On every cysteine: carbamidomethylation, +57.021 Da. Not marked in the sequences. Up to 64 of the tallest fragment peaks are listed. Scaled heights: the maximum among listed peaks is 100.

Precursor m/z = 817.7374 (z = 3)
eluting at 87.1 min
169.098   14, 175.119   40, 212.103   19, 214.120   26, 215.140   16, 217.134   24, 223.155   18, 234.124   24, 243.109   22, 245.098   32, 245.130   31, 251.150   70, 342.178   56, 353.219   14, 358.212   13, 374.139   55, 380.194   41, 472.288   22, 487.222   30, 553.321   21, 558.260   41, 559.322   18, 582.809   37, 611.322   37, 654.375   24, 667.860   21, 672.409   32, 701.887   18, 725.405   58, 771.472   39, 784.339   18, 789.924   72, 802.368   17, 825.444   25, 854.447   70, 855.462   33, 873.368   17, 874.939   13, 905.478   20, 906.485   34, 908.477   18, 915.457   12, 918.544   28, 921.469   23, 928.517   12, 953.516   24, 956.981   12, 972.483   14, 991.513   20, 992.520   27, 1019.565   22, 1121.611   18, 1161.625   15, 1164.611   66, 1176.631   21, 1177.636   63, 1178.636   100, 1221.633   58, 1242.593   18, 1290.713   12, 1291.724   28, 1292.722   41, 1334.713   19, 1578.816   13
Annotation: 175.119 [y1+ +R] | 553.321 [y5+] | 654.375 [y6+ +T] | 725.405 [y7+ +A] | 854.447 [y8+ +E] | 953.516 [y9+ +V] | 1164.611 [y11+ +PN] | 582.809 [y11++] | 1221.633 [y12+ +G] | 611.322 [y12++] | 1334.713 [y13+ +L] | 667.860 [y13++] | 1578.816 [y15+ +PF] | 789.924 [y15++] | 825.444 [y16++ +A] | 873.368 [b8+] | 358.212 [int PFL] | 374.139 [int PM[Oxidation]E] | 487.222 [int PM[Oxidation]EL] | 558.260 [int PM[Oxidation]ELA]
Suggested sequence: EDAPM[Oxidation]ELAPFLGPNVEATGHLAR, 0.99
PTMs: oxidation on M5
Elemental formula: C107H167N29O35S
Theoretical neutral mass: 2450.1900 Da
Precursor mass error: +0.1 ppm
Intensity explained: 39%
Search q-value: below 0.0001
From protein: NAD-dependent epimerase/dehydratase (Pden_3553, A1B7X9)
Protein's organism: Paracoccus denitrificans
Observed mass: 2450.190 Da
Residues the ladder does not order: E1-L7, P9-F10, P13-N14, G19-A22

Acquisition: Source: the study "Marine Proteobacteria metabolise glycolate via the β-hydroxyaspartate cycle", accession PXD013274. The sample originates from Paracoccus denitrificans PD1222. Sample details: strain: PD1222; material: cells; time: mid-exponential phase; extract: SDS lysate, tryptic peptides (SP3). Digestion protease: trypsin. MS used: Q Exactive.